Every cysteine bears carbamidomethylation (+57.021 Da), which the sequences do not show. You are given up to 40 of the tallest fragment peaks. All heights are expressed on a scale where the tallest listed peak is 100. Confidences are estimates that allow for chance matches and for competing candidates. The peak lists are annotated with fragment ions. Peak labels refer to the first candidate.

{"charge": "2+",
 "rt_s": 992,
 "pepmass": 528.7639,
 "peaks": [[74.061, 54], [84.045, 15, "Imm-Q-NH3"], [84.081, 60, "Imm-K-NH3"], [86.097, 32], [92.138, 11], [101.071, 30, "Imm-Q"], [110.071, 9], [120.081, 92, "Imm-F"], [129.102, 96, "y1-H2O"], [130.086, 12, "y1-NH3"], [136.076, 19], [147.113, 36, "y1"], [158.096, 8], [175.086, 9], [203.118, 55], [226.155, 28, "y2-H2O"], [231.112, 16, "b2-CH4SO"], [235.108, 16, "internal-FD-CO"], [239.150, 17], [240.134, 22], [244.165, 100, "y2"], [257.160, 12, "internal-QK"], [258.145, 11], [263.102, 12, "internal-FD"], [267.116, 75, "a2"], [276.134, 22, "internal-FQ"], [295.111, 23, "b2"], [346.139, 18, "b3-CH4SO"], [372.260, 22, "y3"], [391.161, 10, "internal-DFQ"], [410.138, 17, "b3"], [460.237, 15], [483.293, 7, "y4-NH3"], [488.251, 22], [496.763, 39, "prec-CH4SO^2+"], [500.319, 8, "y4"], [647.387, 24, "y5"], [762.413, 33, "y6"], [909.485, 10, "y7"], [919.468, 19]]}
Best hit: M[Oxidation]FDFQKPK 99%
Mods: oxidation on M1; Elemental formula: C49H73N11O13S; Calculated monoisotopic mass: 1055.5110 Da; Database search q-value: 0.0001; Protein match: DNA-directed RNA polymerase subunit alpha (rpoA, C7GCX5); Location: 1-8; Precursor neutral mass: 1055.513 Da

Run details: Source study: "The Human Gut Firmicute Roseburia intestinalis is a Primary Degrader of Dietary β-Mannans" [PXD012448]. Sample from Roseburia intestinalis L1-82. Experimental condition: strain: L1-82; genome: PRJNA30005; medium: YCFA with 0.5% glucose; time: mid-exponential phase. Digested with trypsin. Acquired on Q Exactive with HCD.